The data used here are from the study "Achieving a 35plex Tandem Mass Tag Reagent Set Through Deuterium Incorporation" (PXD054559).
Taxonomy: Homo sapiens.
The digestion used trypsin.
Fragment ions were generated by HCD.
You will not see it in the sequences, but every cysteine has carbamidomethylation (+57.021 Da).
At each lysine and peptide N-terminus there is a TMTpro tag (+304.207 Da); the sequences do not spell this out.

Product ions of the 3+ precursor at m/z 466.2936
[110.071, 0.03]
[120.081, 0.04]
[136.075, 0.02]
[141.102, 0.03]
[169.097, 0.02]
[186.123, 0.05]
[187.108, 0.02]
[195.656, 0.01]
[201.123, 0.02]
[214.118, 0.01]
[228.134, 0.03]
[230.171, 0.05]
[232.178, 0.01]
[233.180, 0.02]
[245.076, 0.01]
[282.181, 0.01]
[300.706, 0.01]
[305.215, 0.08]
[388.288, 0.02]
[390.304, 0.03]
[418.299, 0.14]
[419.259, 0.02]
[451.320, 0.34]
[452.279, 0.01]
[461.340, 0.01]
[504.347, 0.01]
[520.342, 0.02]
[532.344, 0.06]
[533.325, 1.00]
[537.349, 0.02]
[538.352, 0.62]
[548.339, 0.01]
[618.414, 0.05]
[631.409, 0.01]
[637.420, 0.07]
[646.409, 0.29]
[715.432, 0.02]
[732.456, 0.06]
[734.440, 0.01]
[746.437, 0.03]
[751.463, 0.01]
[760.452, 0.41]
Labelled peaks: 169.097 = internal-VS-H2O | 186.123 = internal-NV-CO | 187.108 = internal-VS | 214.118 = internal-NV | 228.134 = internal-IN | 305.215 = whole tag | 390.304 = a1+ | 418.299 = b1+ | 451.320 = y1+ | 520.342 = y2-H2O+ | 533.325 = b2+ | 538.352 = y2+ | 618.414 = a3+ | 637.420 = y3+ | 646.409 = b3+ | 732.456 = a4+ | 734.440 = y4-NH3+ | 751.463 = y4+ | 760.452 = b4+
Rank 1: LDINVSK [very high, 99%]
Chemical formula: C50[13C]14H111N11[15N]4O18; Monoisotopic mass: 1395.8583 Da; Precursor error: +0.5 ppm; Share of listed intensity explained: 87%; From protein: DNA primase small subunit (PRIM1, P49642); Location: 305-311; Observed mass: 1395.859 Da; Stretches of unproven order: none